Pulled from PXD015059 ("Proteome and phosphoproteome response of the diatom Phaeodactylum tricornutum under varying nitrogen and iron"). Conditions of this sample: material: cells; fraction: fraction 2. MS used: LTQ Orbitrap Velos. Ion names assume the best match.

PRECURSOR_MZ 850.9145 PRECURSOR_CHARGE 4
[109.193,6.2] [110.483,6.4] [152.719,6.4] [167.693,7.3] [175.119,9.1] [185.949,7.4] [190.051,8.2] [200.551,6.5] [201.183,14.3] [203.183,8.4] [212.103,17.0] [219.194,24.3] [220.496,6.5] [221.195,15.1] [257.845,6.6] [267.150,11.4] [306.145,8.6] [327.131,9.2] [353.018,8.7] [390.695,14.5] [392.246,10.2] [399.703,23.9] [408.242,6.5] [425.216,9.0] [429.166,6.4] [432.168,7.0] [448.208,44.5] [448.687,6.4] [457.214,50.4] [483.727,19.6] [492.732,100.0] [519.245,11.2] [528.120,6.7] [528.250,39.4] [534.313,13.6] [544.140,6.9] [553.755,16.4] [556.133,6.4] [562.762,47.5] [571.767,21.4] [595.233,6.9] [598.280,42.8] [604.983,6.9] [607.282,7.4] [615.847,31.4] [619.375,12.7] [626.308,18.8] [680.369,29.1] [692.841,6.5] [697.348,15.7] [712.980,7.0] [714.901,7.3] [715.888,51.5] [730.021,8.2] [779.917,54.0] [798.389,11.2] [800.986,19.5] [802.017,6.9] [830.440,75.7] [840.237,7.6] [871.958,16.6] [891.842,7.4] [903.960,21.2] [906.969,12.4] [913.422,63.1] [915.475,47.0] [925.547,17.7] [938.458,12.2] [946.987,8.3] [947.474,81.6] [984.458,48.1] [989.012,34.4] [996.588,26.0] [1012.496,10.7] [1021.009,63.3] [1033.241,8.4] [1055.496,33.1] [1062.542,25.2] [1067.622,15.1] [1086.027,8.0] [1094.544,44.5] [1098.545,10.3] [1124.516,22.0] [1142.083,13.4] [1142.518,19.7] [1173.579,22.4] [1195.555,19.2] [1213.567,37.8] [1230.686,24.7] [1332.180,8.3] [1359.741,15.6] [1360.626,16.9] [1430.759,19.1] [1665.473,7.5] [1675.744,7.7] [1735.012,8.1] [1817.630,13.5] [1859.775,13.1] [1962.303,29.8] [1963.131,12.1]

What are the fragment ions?
* 175.12 = y1
* 925.55 = y5
* 996.59 = y6
* 1067.62 = y7
* 534.31 = y7(2+)
* 1230.69 = y8
* 615.85 = y8(2+)
* 1359.74 = y9
* 680.37 = y9(2+)
* 1430.76 = y10
* 715.89 = y10(2+)
* 779.92 = y11(2+)
* 830.44 = y12(2+)
* 903.96 = y13(2+)
* 947.47 = y14(2+)
* 1021.01 = y15(2+)
* 1094.54 = y16(2+)
* 730.02 = y16(3+)
* 1173.58 = y18(2+)
* 392.25 = b1
* 626.31 = b3
* 697.35 = b4
* 798.39 = b5
* 913.42 = b6
* 984.46 = b7
* 1055.50 = b8
* 1142.52 = b9
* 1213.57 = b10
* 1360.63 = b11
* 871.96 = y13-CH4SO(2+)
* 915.48 = y14-CH4SO(2+)
* 938.46 = y14-H2O(2+)
* 989.01 = y15-CH4SO(2+)
* 1012.50 = y15-NH3(2+)
* 1062.54 = y16-CH4SO(2+)
* 1086.03 = y16-NH3(2+)
* 1124.52 = b9-H2O
* 1195.56 = b10-H2O
* 306.15 = int SAF

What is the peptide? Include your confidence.
[iTRAQ8plex]-SSM[Oxidation]ATDAASAFFSM[Oxidation]TQAEYAAGNFK[iTRAQ8plex]R
Conf.: 0.99

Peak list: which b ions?
b1, b3, b4, b5, b6, b7, b8, b9, b10 and b11.

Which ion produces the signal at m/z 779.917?
You are looking at y11(2+) at m/z 779.917, which corresponds to the last 11 residues (QAEYAAGNFKR), charge 2+.